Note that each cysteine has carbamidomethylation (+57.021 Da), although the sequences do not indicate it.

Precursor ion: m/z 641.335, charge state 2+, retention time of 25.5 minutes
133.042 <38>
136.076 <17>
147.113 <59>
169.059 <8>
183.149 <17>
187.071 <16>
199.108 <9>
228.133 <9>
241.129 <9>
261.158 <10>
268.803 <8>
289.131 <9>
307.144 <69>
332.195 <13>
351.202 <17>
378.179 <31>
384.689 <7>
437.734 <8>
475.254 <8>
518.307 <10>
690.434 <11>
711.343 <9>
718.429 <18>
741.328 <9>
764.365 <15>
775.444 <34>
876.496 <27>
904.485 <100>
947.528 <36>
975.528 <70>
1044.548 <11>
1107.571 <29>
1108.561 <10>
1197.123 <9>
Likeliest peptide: TRFISLGEACK, probability 99%
Chemical formula: C55H92N16O17S
Monoisotopic mass: 1280.6547 Da
Measured neutral mass: 1280.655 Da
Order taken from the database: T1-I4, S5-L6
Peak labels:
133.042 <38> [imm. C(cam)]
136.076 <17> [?]
147.113 <59> [y1]
169.059 <8> [internal GE-18]
183.149 <17> [?]
187.071 <16> [internal GE]
199.108 <9> [?]
228.133 <9> [?]
241.129 <9> [b2-17]
261.158 <10> [internal FI]
268.803 <8> [?]
289.131 <9> [y2-18]
307.144 <69> [y2]
332.195 <13> [?]
351.202 <17> [b6-17(2+)]
378.179 <31> [y3]
384.689 <7> [?]
437.734 <8> [?]
475.254 <8> [?]
518.307 <10> [b4]
690.434 <11> [a6]
711.343 <9> [?]
718.429 <18> [b6]
741.328 <9> [?]
764.365 <15> [y7]
775.444 <34> [b7]
876.496 <27> [a8]
904.485 <100> [b8]
947.528 <36> [a9]
975.528 <70> [b9]
1044.548 <11> [?]
1107.571 <29> [?]
1108.561 <10> [?]
1197.123 <9> [?]

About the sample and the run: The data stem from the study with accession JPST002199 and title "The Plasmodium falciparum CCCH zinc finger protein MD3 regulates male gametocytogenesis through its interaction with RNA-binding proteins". Sample conditions: organism: Plasmodium falciparum. The protease used was trypsin. The experiment used HCD for fragmentation.